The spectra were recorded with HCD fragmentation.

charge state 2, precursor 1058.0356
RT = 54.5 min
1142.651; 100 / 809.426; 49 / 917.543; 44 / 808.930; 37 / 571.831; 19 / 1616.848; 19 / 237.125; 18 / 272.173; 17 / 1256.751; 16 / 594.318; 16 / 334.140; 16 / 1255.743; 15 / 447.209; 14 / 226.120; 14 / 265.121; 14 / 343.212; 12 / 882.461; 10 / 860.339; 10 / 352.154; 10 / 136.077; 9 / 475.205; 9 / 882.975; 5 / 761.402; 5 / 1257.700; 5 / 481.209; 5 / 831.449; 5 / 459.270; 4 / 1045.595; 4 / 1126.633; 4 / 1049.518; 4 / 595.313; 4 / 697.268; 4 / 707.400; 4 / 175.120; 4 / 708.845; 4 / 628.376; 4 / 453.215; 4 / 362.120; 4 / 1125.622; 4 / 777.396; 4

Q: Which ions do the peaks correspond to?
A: 175.12: y1+ | 272.17: y2+ | 343.21: y3+ | 594.32: y5+ | 707.40: y6+ | 917.54: y8+ | 459.27: y8++ | 1045.60: y9+ | 1142.65: y10+ | 571.83: y10++ | 1255.74: y11+ | 628.38: y11++ | 697.27: b5+ | 860.34: b6+ | 1125.62: y10-NH3+ | 265.12: a2+ | 1049.52: p-NH3++ | 226.12: int PQ | 136.08: immonium Y | 1126.63: y10-NH3+ isotope | 1256.75: y11+ isotope

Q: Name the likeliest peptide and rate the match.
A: [+42.0106]-YSFPC[+57.0215]YLPQPLINHAPR
Match probability: 99%

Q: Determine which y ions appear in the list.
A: y1, y2, y3, y5, y6, y8, y9, y10 and y11.